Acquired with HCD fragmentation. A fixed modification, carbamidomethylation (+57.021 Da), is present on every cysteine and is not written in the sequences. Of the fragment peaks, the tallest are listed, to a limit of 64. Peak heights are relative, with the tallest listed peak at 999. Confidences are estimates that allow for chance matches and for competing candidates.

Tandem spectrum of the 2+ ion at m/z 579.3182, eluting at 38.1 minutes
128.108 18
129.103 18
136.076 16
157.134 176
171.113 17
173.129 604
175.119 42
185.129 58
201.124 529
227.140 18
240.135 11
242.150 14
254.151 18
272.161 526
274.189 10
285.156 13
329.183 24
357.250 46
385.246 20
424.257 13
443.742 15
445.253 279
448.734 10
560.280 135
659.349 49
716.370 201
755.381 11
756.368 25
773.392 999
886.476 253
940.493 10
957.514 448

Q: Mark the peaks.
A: 175.119 y1; 274.189 y2; 445.253 y4; 560.280 y5; 659.349 y6; 716.370 y7; 773.392 y8; 886.476 y9; 443.742 y9++; 957.514 y10; 201.124 b2; 272.161 b3; 385.246 b4; 755.381 y8-H2O; 756.368 y8-NH3; 940.493 y10-NH3; 254.151 b3-H2O; 424.257 b5-H2O; 173.129 a2; 357.250 a4; 157.134 internal AI-CO; 171.113 internal VA; 185.129 internal AI; 242.150 internal AIG

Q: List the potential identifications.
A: TVAIGGVDGNVR
Confidence in the match: 0.99
Other contenders: -

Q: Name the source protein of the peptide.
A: WD repeat-containing protein 1 (WDR1, O75083), residues 459 to 470.